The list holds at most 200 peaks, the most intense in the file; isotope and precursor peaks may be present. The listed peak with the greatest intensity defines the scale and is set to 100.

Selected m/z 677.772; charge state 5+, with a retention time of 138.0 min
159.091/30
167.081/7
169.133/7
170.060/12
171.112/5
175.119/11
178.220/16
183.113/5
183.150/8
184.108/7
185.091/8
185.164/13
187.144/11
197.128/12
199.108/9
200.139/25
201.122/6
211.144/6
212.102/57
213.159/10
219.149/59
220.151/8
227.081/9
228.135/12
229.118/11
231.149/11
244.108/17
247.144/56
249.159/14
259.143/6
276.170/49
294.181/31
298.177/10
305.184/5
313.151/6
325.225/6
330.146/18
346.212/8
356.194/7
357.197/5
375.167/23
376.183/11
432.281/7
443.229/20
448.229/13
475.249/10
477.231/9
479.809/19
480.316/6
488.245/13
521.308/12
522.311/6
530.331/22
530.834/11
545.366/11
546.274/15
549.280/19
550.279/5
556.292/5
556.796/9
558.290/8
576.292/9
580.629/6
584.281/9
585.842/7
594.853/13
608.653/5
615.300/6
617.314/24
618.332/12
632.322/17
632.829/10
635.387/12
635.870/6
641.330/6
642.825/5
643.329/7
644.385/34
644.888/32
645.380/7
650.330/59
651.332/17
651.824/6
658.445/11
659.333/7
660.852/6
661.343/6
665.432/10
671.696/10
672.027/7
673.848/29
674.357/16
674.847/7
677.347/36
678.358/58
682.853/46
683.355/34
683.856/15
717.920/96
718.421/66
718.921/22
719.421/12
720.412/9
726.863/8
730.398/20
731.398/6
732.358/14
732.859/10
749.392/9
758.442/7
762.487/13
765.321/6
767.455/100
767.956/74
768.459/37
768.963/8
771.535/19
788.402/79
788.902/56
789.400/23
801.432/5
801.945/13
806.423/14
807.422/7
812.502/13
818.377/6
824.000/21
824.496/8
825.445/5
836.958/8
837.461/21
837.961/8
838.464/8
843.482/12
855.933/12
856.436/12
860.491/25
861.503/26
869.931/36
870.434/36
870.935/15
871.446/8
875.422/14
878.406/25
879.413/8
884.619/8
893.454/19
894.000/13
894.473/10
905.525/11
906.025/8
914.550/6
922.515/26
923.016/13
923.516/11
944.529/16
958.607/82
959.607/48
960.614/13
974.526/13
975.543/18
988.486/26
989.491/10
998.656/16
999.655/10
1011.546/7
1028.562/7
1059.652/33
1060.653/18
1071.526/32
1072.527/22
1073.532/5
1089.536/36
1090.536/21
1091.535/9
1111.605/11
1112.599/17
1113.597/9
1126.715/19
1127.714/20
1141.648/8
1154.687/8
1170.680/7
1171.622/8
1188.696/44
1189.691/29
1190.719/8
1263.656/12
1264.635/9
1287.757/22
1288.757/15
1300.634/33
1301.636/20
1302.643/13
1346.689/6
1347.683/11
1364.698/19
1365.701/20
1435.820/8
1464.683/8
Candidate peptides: {"FKPSYVHSFGLTPNYIVFVETPVKINLFK": "99%"}
Mods: none; Calculated monoisotopic mass: 3383.8322 Da; Intensity explained: 54%; Bond coverage: 14 of 28; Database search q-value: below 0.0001; Order taken from the database: F1-K2, P3-L11, P13-N14, P22-V23, K24-I25, N26-L27, F28-K29
Peak assignments:
- y2, 294.181
- y4, 521.308
- y6, 762.487
- y8, 958.607
- y8^2, 479.809
- y9, 1059.652
- y9^2, 530.331
- y10, 1188.696
- y10^2, 594.853
- y11, 1287.757
- y11^2, 644.385
- y12^2, 717.920
- y13^2, 767.455
- y14^2, 824.000
- y15^2, 905.525
- b2, 276.170
- b11, 1263.656
- b12, 1364.698
- b12^2, 682.853
- b14^2, 788.402
- b15^2, 869.931
- y10-18, 1170.680
- y10-18^2, 585.842
- y11-18^2, 635.387
- y11-17^2, 635.870
- b2-17, 259.143
- b3-17, 356.194
- b4-17, 443.229
- b12-18, 1346.689
- b12-17, 1347.683
- b12-18^2, 673.848
- internal-PS-18, 167.081
- internal-PV-28, 169.133
- internal-GL, 171.112
- internal-PN-28, 184.108
- internal-PS, 185.091
- internal-IV-28, 185.164
- internal-PV, 197.128
- internal-TP, 199.108
- internal-VE-28, 201.122
- internal-PN, 212.102
- internal-IV, 213.159
- internal-VF-28, 219.149
- internal-VE, 229.118
- internal-VF, 247.144
- internal-TPV, 298.177
- internal-TPN, 313.151
- internal-PVK, 325.225
- internal-VFV, 346.212
- internal-PNY, 375.167
- internal-FVE, 376.183
- internal-FVET, 477.231
- internal-PSYVH, 584.281
- internal-PVKINL, 665.432
- internal-VF-28+i, 220.151
- y4+i, 522.311
- y9^2+i, 530.834
- y11^2+i, 644.888
- b12^2+i, 683.355
- b12^2+2i, 683.856
- y12^2+i, 718.421
- y12^2+2i, 718.921
- y12^2+3i, 719.421
- y13^2+i, 767.956
- y13^2+2i, 768.459
- y13^2+3i, 768.963
- b14^2+i, 788.902
- b14^2+2i, 789.400
- y14^2+i, 824.496
- b15^2+i, 870.434
- b15^2+2i, 870.935
- y15^2+i, 906.025
- y8+i, 959.607
- y8+2i, 960.614
- y9+i, 1060.653
- y10+i, 1189.691
- y11+i, 1288.757
- b12+i, 1365.701
Likely also present: NLQNLLILTAIK/2 at m/z 677.43, with b2 228.135, y4 432.281, y5 545.366, y6 658.445, y7 771.535, y8 884.619, y9 998.656, y10 1126.715

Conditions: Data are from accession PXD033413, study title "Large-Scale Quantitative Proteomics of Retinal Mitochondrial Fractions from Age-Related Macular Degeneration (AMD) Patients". Species of origin: Homo sapiens. Recorded for this sample: material: retinal pigment epithelium, organelle-enriched fraction; clinical group: early AMD (Minnesota Grading System stage 2). Proteolytic enzyme: trypsin. Source instrument: Orbitrap Fusion Lumos.